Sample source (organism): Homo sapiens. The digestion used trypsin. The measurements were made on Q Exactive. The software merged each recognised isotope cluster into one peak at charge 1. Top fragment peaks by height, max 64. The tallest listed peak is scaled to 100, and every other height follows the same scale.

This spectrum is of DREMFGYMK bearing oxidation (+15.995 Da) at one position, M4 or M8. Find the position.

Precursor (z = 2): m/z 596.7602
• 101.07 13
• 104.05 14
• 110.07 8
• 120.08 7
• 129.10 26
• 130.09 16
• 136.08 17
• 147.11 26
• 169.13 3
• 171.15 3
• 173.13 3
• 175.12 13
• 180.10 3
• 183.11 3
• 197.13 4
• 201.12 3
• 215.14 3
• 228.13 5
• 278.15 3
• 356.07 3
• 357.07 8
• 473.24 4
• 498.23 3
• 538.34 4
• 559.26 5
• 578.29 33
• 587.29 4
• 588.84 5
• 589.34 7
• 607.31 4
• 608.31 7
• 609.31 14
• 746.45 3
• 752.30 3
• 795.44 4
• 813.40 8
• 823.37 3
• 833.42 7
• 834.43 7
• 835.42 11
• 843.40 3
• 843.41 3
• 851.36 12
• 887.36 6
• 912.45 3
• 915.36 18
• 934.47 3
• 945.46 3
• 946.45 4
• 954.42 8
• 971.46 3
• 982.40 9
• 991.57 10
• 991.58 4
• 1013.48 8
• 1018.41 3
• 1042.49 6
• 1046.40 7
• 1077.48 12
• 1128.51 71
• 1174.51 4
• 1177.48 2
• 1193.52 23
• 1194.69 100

The site turns out to be M4: DREM(+15.99)FGYMK. What is seen for y4 at 498.23, b6 at 752.30 and b7 at 915.36 fits M4 and does not fit M8.

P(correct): 99%
Peak labels: imm(M) at 104.05 | imm(F) at 120.08 | y1-18 at 129.10 | y1-17 at 130.09 | imm(Y) at 136.08 | y1 at 147.11 | y2 at 278.15 | y4 at 498.23 | b6 at 752.30 | b7-64 at 851.36 | a7 at 887.36 | b7 at 915.36 | b8-64 at 982.40 | y8-64 at 1013.48 | a8 at 1018.41 | b8 at 1046.40 | y8 at 1077.48